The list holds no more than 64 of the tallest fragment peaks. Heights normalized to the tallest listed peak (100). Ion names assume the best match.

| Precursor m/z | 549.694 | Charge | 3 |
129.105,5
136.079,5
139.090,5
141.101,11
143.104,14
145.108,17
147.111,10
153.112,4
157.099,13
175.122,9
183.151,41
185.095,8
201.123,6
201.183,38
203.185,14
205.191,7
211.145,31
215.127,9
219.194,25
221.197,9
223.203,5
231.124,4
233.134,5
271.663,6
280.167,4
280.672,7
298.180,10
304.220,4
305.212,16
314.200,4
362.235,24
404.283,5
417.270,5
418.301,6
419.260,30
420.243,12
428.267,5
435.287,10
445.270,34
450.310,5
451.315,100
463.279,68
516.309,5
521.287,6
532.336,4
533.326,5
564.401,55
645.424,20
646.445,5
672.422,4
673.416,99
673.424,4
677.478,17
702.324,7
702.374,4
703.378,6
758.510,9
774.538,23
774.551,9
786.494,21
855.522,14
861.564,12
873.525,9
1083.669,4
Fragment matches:
* 201.12 = int IS
* 305.21 = tag ion
* 362.24 = b1
* 435.29 = a2
* 445.27 = b2-H2O
* 451.32 = y1
* 463.28 = b2
* 532.34 = a3
* 564.40 = y2
* 645.42 = a4
* 673.42 = b4
* 677.48 = y3
* 774.54 = y4
* 786.49 = b5
* 855.52 = b6-H2O
* 861.56 = y5
* 873.53 = b6
* 1083.67 = b8
Candidate sequences:
1. [iTRAQ8plex]-GTPLISPLIK[iTRAQ8plex] (0.99)
Formula: C63[13C]14H135N17[15N]2O19
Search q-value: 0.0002
From protein: Fatty acid synthase (FASN, P49327)
Residues: 826-835
Species: Homo sapiens
Observed mass: 1646.060 Da

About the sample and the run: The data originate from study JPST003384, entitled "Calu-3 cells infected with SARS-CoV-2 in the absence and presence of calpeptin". Biological source: Homo sapiens. Experimental condition: strain: Calu-3; material: cells. Peptides were generated by digestion with trypsin. Acquired on TripleTOF 5600.